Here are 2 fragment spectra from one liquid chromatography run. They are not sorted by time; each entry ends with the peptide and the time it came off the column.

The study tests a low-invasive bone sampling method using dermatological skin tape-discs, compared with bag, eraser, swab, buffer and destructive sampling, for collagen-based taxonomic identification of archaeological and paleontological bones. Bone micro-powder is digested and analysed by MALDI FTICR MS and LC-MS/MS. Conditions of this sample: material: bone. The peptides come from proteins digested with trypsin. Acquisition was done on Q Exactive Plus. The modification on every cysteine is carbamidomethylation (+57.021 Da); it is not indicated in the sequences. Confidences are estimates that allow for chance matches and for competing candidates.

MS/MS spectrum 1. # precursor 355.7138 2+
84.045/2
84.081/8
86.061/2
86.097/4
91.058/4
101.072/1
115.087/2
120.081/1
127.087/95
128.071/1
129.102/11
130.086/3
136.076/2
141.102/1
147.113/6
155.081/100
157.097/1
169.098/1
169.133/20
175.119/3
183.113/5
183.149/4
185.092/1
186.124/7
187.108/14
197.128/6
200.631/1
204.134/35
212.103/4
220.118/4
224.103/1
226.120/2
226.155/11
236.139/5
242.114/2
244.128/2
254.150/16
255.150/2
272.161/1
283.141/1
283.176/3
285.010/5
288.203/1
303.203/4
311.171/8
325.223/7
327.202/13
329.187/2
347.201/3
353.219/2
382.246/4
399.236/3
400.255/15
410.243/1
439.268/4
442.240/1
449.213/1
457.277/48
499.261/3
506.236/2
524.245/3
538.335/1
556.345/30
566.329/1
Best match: GPVGPVGK
Confidence: near certain
Identified fragments:
84.045/2 [?]
84.081/8 [immonium K-NH3]
86.061/2 [?]
86.097/4 [?]
91.058/4 [?]
101.072/1 [?]
115.087/2 [?]
120.081/1 [?]
127.087/95 [a(2)]
128.071/1 [?]
129.102/11 [y(1)-H2O]
130.086/3 [y(1)-NH3]
136.076/2 [?]
141.102/1 [?]
147.113/6 [y(1)]
155.081/100 [b(2)]
157.097/1 [VG internal]
169.098/1 [?]
169.133/20 [PV-CO internal]
175.119/3 [?]
183.113/5 [?]
183.149/4 [?]
185.092/1 [?]
186.124/7 [y(2)-H2O]
187.108/14 [y(2)-NH3]
197.128/6 [PV internal]
200.631/1 [y(4) 2+]
204.134/35 [y(2)]
212.103/4 [?]
220.118/4 [?]
224.103/1 [?]
226.120/2 [?]
226.155/11 [a(3)]
236.139/5 [b(3)-H2O]
242.114/2 [?]
244.128/2 [?]
254.150/16 [b(3)]
255.150/2 [?]
272.161/1 [?]
283.141/1 [?]
283.176/3 [a(4)]
285.010/5 [?]
288.203/1 [?]
303.203/4 [y(3)]
311.171/8 [b(4)]
325.223/7 [?]
327.202/13 [y(7) 2+]
329.187/2 [?]
347.201/3 [p-NH3 2+]
353.219/2 [VGPV internal]
382.246/4 [y(4)-H2O]
399.236/3 [?]
400.255/15 [y(4)]
410.243/1 [?]
439.268/4 [?]
442.240/1 [?]
449.213/1 [?]
457.277/48 [y(5)]
499.261/3 [?]
506.236/2 [?]
524.245/3 [?]
538.335/1 [?]
556.345/30 [y(6)]
566.329/1 [?]
tR = 39.0 min

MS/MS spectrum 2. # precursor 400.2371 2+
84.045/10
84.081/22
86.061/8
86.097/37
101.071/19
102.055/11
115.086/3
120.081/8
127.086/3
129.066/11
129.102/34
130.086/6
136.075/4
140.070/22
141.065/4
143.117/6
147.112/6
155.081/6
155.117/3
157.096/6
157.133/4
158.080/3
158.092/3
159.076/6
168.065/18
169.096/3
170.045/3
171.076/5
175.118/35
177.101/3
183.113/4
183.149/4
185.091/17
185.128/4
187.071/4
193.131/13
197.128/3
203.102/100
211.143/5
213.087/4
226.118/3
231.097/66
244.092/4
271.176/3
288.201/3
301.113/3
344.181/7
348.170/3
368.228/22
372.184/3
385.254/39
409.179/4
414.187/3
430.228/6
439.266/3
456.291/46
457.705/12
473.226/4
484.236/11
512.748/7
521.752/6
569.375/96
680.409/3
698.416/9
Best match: TELAPLR
Confidence: near certain
Identified fragments:
84.045/10 [immonium E-H2O]
84.081/22 [?]
86.061/8 [?]
86.097/37 [immonium L/I]
101.071/19 [?]
102.055/11 [immonium E]
115.086/3 [?]
120.081/8 [?]
127.086/3 [?]
129.066/11 [?]
129.102/34 [?]
130.086/6 [?]
136.075/4 [?]
140.070/22 [?]
141.065/4 [?]
143.117/6 [?]
147.112/6 [?]
155.081/6 [?]
155.117/3 [?]
157.096/6 [?]
157.133/4 [LA-CO internal]
158.080/3 [?]
158.092/3 [y(1)-NH3]
159.076/6 [?]
168.065/18 [?]
169.096/3 [AP internal]
170.045/3 [?]
171.076/5 [?]
175.118/35 [y(1)]
177.101/3 [?]
183.113/4 [?]
183.149/4 [PL-CO internal]
185.091/17 [?]
185.128/4 [LA internal]
187.071/4 [?]
193.131/13 [?]
197.128/3 [?]
203.102/100 [a(2)]
211.143/5 [PL internal]
213.087/4 [b(2)-H2O]
226.118/3 [?]
231.097/66 [b(2)]
244.092/4 [?]
271.176/3 [y(2)-NH3]
288.201/3 [y(2)]
301.113/3 [?]
344.181/7 [b(3)]
348.170/3 [?]
368.228/22 [y(3)-NH3]
372.184/3 [?]
385.254/39 [y(3)]
409.179/4 [?]
414.187/3 [?]
430.228/6 [?]
439.266/3 [y(4)-NH3]
456.291/46 [y(4)]
457.705/12 [?]
473.226/4 [?]
484.236/11 [?]
512.748/7 [?]
521.752/6 [?]
569.375/96 [y(5)]
680.409/3 [y(6)-H2O]
698.416/9 [y(6)]
tR = 60.3 min